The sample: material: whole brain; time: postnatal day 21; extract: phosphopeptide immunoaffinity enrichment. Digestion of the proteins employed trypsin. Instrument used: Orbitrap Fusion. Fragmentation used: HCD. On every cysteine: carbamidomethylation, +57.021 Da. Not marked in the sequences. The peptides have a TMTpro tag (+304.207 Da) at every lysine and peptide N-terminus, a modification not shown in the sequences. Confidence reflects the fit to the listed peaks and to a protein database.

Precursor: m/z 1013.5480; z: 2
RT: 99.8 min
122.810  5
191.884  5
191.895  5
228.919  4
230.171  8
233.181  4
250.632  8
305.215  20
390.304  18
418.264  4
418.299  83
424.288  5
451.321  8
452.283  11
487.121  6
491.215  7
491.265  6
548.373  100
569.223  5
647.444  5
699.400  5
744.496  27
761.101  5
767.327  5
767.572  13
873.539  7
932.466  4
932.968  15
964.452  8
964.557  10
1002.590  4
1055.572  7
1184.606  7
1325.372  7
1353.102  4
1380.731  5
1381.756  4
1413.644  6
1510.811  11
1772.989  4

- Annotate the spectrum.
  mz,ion
451.321,y1 +K
548.373,y2 +P
647.444,y3 +V
744.496,y4 +P
873.539,y5 +E
1002.590,y6 +E
418.299,b1 +I
1510.811,y11-H3PO4
699.400,b4-H3PO4
1055.572,b7-H3PO4
1184.606,b8-H3PO4
1380.731,b10-H3PO4
390.304,a1
964.557,precursor-H3PO4(2+)
305.215,whole tag

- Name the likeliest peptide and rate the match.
    IPS(+79.97)DNLEEPVPK 0.99

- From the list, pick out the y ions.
  y1, y2, y3, y4, y5 and y6.

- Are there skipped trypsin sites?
  The peptide contains none.

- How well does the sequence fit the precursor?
  Theoretical m/z 1013.5413; mass error +6.6 ppm.